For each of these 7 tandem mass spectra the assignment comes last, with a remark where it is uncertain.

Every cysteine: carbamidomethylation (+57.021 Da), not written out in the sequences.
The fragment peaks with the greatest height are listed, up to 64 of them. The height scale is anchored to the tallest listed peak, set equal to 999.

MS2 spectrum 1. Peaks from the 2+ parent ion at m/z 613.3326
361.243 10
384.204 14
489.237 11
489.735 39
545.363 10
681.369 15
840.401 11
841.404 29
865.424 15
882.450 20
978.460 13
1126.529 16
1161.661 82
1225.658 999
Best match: RFTM(ox)ELAK(hib)K - 30%; alternatively RFTM(ox)ELAKK(hib) - 10%; alternatively other - 60%
The site of the modification is ambiguous.
Peak assignments (best match):
361.243 10 y2
384.204 14 unknown
489.237 11 unknown
489.735 39 unknown
545.363 10 y4
681.369 15 unknown
840.401 11 unknown
841.404 29 unknown
865.424 15 b7
882.450 20 unknown
978.460 13 unknown
1126.529 16 unknown
1161.661 82 unknown
1225.658 999 p

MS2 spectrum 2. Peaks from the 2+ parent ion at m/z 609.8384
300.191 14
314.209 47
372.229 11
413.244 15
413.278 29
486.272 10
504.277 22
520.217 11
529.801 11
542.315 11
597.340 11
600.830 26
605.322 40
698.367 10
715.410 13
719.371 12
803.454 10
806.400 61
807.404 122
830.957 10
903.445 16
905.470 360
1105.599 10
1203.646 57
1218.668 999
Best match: IK(lac)VSNTLESR - 90%
Modified residues: lactylation on K2 | Molecular formula: C51H91N15O19 | Backbone bonds with an ion: 6 of 9
Peak assignments:
300.191 14 unknown
314.209 47 b2
372.229 11 unknown
413.244 15 unknown
413.278 29 b3
486.272 10 y4-H2O
504.277 22 y4
520.217 11 unknown
529.801 11 unknown
542.315 11 unknown
597.340 11 unknown
600.830 26 p-H2O++
605.322 40 y5
698.367 10 b6-NH3
715.410 13 b6
719.371 12 y6
803.454 10 unknown
806.400 61 y7
807.404 122 unknown
830.957 10 unknown
903.445 16 unknown
905.470 360 y8
1105.599 10 y9
1203.646 57 unknown
1218.668 999 p

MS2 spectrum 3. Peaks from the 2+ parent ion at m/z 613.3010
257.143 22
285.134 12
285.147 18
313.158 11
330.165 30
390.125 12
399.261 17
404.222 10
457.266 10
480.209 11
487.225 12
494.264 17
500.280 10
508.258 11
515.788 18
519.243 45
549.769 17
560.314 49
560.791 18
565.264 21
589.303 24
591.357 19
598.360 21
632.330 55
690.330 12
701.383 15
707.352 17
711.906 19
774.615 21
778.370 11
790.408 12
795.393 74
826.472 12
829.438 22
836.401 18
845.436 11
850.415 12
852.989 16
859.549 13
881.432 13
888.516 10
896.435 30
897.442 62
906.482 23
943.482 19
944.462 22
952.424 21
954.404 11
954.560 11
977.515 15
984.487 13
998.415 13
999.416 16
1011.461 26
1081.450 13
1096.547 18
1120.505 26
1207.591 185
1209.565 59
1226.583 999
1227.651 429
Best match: K(hib)DTYLENEK - 40%; alternatively other - 60%
Peak assignments:
257.143 22 unknown
285.134 12 unknown
285.147 18 unknown
313.158 11 unknown
330.165 30 b2
390.125 12 unknown
399.261 17 unknown
404.222 10 unknown
457.266 10 unknown
480.209 11 unknown
487.225 12 unknown
494.264 17 unknown
500.280 10 unknown
508.258 11 unknown
515.788 18 unknown
519.243 45 y4
549.769 17 unknown
560.314 49 unknown
560.791 18 unknown
565.264 21 unknown
589.303 24 unknown
591.357 19 unknown
598.360 21 unknown
632.330 55 y5
690.330 12 b5-NH3
701.383 15 unknown
707.352 17 b5
711.906 19 unknown
774.615 21 unknown
778.370 11 y6-NH3
790.408 12 unknown
795.393 74 y6
826.472 12 unknown
829.438 22 unknown
836.401 18 b6
845.436 11 unknown
850.415 12 unknown
852.989 16 unknown
859.549 13 unknown
881.432 13 unknown
888.516 10 unknown
896.435 30 y7
897.442 62 unknown
906.482 23 unknown
943.482 19 unknown
944.462 22 unknown
952.424 21 unknown
954.404 11 unknown
954.560 11 unknown
977.515 15 unknown
984.487 13 unknown
998.415 13 unknown
999.416 16 unknown
1011.461 26 y8
1081.450 13 unknown
1096.547 18 unknown
1120.505 26 unknown
1207.591 185 unknown
1209.565 59 unknown
1226.583 999 unknown
1227.651 429 unknown

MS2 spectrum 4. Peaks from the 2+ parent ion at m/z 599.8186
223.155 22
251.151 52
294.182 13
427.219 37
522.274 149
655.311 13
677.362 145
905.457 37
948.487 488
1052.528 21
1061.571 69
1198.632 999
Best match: HLPK(hib)DPMFK - 85%; alternatively other - 15%
Modified residues: hydroxyisobutyrylation on K4 | Molecular formula: C56H87N13O14S | Backbone bonds with an ion: 5 of 8
Peak assignments:
223.155 22 a2
251.151 52 b2
294.182 13 y2
427.219 37 internal PK(hib)D
522.274 149 y4
655.311 13 internal PK(hib)DPM
677.362 145 b5
905.457 37 b7
948.487 488 y7
1052.528 21 b8
1061.571 69 y8
1198.632 999 p

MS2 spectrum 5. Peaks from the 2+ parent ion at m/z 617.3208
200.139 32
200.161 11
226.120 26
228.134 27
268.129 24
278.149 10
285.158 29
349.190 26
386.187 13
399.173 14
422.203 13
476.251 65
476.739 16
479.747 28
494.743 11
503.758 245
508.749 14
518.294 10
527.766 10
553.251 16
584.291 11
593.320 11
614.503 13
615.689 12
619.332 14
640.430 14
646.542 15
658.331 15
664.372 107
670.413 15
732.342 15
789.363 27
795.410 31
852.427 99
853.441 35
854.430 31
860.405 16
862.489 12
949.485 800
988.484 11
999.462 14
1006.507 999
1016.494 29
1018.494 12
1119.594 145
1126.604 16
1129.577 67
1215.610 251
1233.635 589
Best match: NLGPGMTK(hib)MAK - 75%; alternatively other - 25%
Peak assignments:
200.139 32 a2
200.161 11 unknown
226.120 26 unknown
228.134 27 b2
268.129 24 b3-NH3
278.149 10 unknown
285.158 29 b3
349.190 26 y3
386.187 13 unknown
399.173 14 unknown
422.203 13 b5-NH3
476.251 65 unknown
476.739 16 unknown
479.747 28 unknown
494.743 11 unknown
503.758 245 y9++
508.749 14 b9++
518.294 10 unknown
527.766 10 unknown
553.251 16 b6-NH3
584.291 11 unknown
593.320 11 unknown
614.503 13 unknown
615.689 12 unknown
619.332 14 unknown
640.430 14 unknown
646.542 15 unknown
658.331 15 unknown
664.372 107 y5
670.413 15 unknown
732.342 15 internal PGMTK(hib)M
789.363 27 unknown
795.410 31 y6
852.427 99 y7
853.441 35 unknown
854.430 31 unknown
860.405 16 unknown
862.489 12 unknown
949.485 800 y8
988.484 11 unknown
999.462 14 b9-NH3
1006.507 999 y9
1016.494 29 b9
1018.494 12 unknown
1119.594 145 y10
1126.604 16 unknown
1129.577 67 unknown
1215.610 251 unknown
1233.635 589 p

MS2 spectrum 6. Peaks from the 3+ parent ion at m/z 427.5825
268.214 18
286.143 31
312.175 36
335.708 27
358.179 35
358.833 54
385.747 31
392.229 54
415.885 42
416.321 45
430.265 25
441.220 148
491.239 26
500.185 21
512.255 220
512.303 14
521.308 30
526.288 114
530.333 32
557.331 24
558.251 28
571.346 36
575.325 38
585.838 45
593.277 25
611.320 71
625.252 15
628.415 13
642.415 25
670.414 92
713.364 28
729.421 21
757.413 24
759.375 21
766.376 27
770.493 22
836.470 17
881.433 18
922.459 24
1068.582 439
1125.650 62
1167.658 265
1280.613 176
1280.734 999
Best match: LVKDK(hib)VAEHR - 80%; alternatively LVK(hib)DKVAEHR - 5%; alternatively other - 15%
The site of the modification is ambiguous.
Peak assignments (best match):
268.214 18 unknown
286.143 31 unknown
312.175 36 y2
335.708 27 b5++
358.179 35 unknown
358.833 54 unknown
385.747 31 unknown
392.229 54 unknown
415.885 42 unknown
416.321 45 unknown
430.265 25 unknown
441.220 148 y3
491.239 26 unknown
500.185 21 unknown
512.255 220 y4
512.303 14 unknown
521.308 30 unknown
526.288 114 y8-NH3++
530.333 32 unknown
557.331 24 internal VKDK(hib)
558.251 28 unknown
571.346 36 unknown
575.325 38 y9-H2O++
585.838 45 unknown
593.277 25 unknown
611.320 71 y5
625.252 15 unknown
628.415 13 unknown
642.415 25 a5
670.414 92 b5
713.364 28 unknown
729.421 21 unknown
757.413 24 unknown
759.375 21 unknown
766.376 27 unknown
770.493 22 unknown
836.470 17 unknown
881.433 18 unknown
922.459 24 y7-H2O
1068.582 439 y8
1125.650 62 unknown
1167.658 265 y9
1280.613 176 unknown
1280.734 999 p

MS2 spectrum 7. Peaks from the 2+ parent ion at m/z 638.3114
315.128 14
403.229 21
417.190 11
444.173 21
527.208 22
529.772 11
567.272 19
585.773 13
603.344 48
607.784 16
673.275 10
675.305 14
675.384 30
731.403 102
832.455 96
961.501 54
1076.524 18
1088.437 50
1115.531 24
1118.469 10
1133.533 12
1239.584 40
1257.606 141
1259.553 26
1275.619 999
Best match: AAGDETGAK(lac)VER - 90%
Modified residues: lactylation on K9 | Molecular formula: C51H86N16O22 | Backbone bonds with an ion: 7 of 11
Peak assignments:
315.128 14 b4
403.229 21 y3
417.190 11 unknown
444.173 21 b5
527.208 22 b6-H2O
529.772 11 unknown
567.272 19 y10++
585.773 13 unknown
603.344 48 y4
607.784 16 unknown
673.275 10 b8
675.305 14 unknown
675.384 30 unknown
731.403 102 y6
832.455 96 y7
961.501 54 y8
1076.524 18 y9
1088.437 50 unknown
1115.531 24 y10-H2O
1118.469 10 unknown
1133.533 12 y10
1239.584 40 unknown
1257.606 141 unknown
1259.553 26 unknown
1275.619 999 p

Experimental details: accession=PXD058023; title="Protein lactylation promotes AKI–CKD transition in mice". The sample was sourced from Mus musculus. Enzyme used for proteolysis: trypsin. The instrument in this experiment was timsTOF Pro. Where isotope peaks gave a fragment's charge, it was converted to its singly charged m/z.